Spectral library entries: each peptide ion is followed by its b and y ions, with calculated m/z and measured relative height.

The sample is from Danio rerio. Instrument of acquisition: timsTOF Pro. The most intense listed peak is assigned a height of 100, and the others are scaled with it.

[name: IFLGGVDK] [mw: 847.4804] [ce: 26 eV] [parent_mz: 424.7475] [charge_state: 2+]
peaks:
261.160  9 "b2"
262.140  17 "y2"
361.208  21 "y3"
374.244  6 "b3"
418.230  14 "y4"
475.251  58 "y5"
587.355  9 "b6"
588.335  100 "y6"
735.404  35 "y7"

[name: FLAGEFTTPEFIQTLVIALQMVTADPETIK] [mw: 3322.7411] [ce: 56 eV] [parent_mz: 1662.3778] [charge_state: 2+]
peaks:
260.197  100 "y2"
518.261  26 "b5"
587.340  20 "y5"
766.377  11 "b7"
867.425  27 "b8"
874.452  46 "y8"
973.520  35 "y9"
1104.561  10 "y10"
1345.703  8 "y12"

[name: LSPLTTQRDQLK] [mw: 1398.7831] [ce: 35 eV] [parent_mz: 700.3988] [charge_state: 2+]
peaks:
260.197  100 "y2"
298.176  46 "b3"
388.255  63 "y3"
411.260  61 "b4"
512.308  15 "b5"
613.356  73 "b6"
787.442  18 "y6"
888.490  49 "y7"
989.537  70 "y8"
1102.621  51 "y9"
1199.674  18 "y10"

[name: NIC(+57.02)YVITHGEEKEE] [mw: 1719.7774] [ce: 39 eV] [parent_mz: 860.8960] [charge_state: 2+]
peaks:
277.103  32 "y2"
388.165  26 "b3"
405.198  35 "y3"
534.241  27 "y4"
551.228  100 "b4"
650.297  24 "b5"
663.283  35 "y5"
720.305  46 "y6"
763.381  39 "b6"
857.364  37 "y7"
864.428  20 "b7"
958.411  7 "y8"
1001.487  13 "b8"
1058.509  7 "b9"
1071.495  56 "y9"
1170.564  7 "y10"
1187.551  14 "b10"
1316.594  19 "b11"
1333.627  27 "y11"
1493.658  6 "y12"

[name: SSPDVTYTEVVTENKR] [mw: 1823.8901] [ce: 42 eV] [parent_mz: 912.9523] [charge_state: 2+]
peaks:
387.151  31 "b4"
417.257  42 "y3"
486.219  13 "b5"
546.299  40 "y4"
587.267  100 "b6"
647.347  95 "y5"
746.416  47 "y6"
750.330  11 "b7"
845.484  24 "y7"
974.527  36 "y8"
980.421  22 "b9"
1075.574  59 "y9"
1079.489  24 "b10"
1178.558  10 "b11"
1238.638  20 "y10"
1339.685  40 "y11"
1438.754  12 "y12"

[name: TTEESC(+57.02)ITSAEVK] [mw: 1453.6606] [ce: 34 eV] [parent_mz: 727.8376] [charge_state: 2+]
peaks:
246.181  48 "y2"
332.145  50 "b3"
375.224  45 "y3"
446.261  42 "y4"
461.188  42 "b4"
533.293  100 "y5"
548.220  39 "b5"
634.341  25 "y6"
708.250  35 "b6"
747.425  60 "y7"
821.335  62 "b7"
907.455  46 "y8"
994.487  10 "y9"
1080.451  35 "b10"
1123.530  30 "y10"
1252.573  23 "y11"

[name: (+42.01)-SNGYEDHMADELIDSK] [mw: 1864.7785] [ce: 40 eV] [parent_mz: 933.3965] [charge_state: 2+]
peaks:
234.145  60 "y2"
244.093  42 "b2"
301.114  54 "b3"
349.172  100 "y3"
462.256  88 "y4"
464.178  49 "b4"
575.340  27 "y5"
593.220  72 "b5"
704.383  77 "y6"
708.247  14 "b6"
819.409  56 "y7"
845.306  35 "b7"
890.447  11 "y8"
976.346  52 "b8"
1021.487  53 "y9"
1162.411  30 "b10"
1291.453  12 "b11"
1404.537  53 "b12"
1632.648  30 "b14"

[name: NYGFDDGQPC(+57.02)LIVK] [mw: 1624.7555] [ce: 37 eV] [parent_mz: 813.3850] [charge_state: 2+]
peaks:
246.181  21 "y2"
278.114  100 "b2"
335.135  27 "b3"
359.265  41 "y3"
472.349  26 "y4"
482.203  24 "b4"
597.230  14 "b5"
632.380  6 "y5"
712.257  12 "b6"
729.433  37 "y6"
769.279  8 "b7"
857.491  7 "y7"
897.337  14 "b8"
914.513  20 "y8"
1029.540  6 "y9"
1144.567  35 "y10"
1291.635  8 "y11"

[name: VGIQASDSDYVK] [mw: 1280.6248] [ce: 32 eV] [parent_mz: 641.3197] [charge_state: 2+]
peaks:
270.181  9 "b3"
398.240  20 "b4"
409.245  42 "y3"
469.277  25 "b5"
524.271  48 "y4"
556.309  66 "b6"
611.304  38 "y5"
726.330  45 "y6"
813.362  100 "y7"
873.395  54 "b9"
884.400  72 "y8"
1012.458  20 "y9"
1182.564  38 "y11"